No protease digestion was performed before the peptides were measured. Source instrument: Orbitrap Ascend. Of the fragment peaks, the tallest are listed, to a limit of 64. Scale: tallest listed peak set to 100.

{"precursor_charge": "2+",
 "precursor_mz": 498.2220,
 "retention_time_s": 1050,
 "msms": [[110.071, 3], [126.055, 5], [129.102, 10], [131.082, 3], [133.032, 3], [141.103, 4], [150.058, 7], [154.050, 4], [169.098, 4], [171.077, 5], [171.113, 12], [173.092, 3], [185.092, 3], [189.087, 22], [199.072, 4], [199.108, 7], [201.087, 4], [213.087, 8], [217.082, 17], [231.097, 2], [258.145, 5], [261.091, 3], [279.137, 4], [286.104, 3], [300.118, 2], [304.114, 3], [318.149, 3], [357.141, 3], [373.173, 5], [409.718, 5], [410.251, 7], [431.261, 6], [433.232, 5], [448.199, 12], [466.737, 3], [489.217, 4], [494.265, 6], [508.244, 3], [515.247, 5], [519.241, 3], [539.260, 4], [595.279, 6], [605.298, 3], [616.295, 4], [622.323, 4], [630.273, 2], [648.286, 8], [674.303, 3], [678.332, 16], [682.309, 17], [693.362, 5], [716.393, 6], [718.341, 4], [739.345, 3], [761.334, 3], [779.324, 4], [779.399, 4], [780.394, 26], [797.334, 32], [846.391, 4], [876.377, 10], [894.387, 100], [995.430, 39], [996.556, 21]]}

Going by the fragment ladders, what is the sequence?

The 2+ precursor ion, m/z 498.2220, has neutral mass 994.429 Da.

y series from the C-terminal end, starting value H2O + H+ (19.018):
y1 150.058: +131.040 = M
y 508.244: +358.186 = a stretch that the mass alone does not identify
y 595.279: +87.035 = S
y 682.309: +87.030 = S
y 797.334: +115.025 = D
y 894.387: +97.053 = P
Step from the last y ion to MH+: 101.05 = T

b series | from N-terminus | start H+ (1.007):
b2 199.108: +198.101 = a gap consistent with P + T
b 616.295: +417.187 = a stretch that the mass alone does not identify
b 846.391: +230.096 = a gap consistent with E + T, or M + V
From: last b ion; to: whole peptide (MH+ - H2O); difference: 131.04 = M

Given the precursor mass, the b ion at 616.295 and the y ion at 508.244 break bonds that are 128.10 apart: K

The steps fix TPDSSK<gap 230.096>M, where a mass stands for residues that they leave open.

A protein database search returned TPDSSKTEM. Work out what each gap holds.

Gap 230.096 -> TE (230.090)
Calculated mass 994.428 Da; observed 994.429 Da.

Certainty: secure, 99%
Fragment assignments:
150.058: y1
508.244: y4
595.279: y5
682.309: y6
797.334: y7
894.387: y8
199.108: b2
616.295: b6
846.391: b8
261.091: y2-H2O
779.324: y7-H2O
876.377: y8-H2O
171.113: a2
489.217: precursor-H2O^2
995.430: precursor
300.118: int. PDS
515.247: int. PDSSK